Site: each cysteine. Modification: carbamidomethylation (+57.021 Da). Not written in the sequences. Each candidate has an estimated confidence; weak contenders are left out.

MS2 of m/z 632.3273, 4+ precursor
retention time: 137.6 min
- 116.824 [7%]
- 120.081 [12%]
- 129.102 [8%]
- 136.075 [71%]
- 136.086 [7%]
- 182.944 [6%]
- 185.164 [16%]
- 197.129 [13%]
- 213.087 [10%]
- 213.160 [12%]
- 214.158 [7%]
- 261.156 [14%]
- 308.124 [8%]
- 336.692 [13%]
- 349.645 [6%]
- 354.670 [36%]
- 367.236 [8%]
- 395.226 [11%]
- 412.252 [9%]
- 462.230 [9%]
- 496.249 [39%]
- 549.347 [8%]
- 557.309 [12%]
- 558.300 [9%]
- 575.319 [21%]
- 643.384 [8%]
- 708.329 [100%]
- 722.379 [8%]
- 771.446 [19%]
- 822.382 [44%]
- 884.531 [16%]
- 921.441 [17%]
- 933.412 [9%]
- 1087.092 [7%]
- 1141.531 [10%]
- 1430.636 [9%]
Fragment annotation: 496.249 y4, 708.329 y6 +PN[Deamidated], 354.670 y6(2+), 822.382 y7 +N, 921.441 y8 +V, 1141.531 y10 +GY, 1430.636 y13 +DSS, 412.252 b4, 575.319 b5 +Y, 771.446 b7 +PV, 884.531 b8 +L, 395.226 b4-NH3, 557.309 b5-H2O, 558.300 b5-NH3, 214.158 a2, 185.164 internal VL-CO, 197.129 internal PV, 213.087 internal PN[Deamidated], 213.160 internal VL, 308.124 internal SGY, 136.075 Y immonium
Assignment: QIGLYPVLVIDSSGYVNPN[Deamidated]YTGR
Chance of being right: 0.90
Precursor mass error: -0.0 ppm
Bond coverage: 10 of 22
Source protein: Polymeric immunoglobulin receptor (PIGR, P01833)
Order taken from the database: Q1-L4, P6-V7, V9-I10, D11-S13, G14-Y15, P18-N19, Y20-R23

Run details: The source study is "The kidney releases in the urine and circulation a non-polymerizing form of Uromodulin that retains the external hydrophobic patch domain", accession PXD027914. The sample derives from Homo sapiens. Conditions of this sample: material: urine; method: Orbitrap Exploris 480, FAIMS 3 compensation voltages, 180 min gradient. Enzyme used for proteolysis: trypsin. Peptides were fragmented with HCD.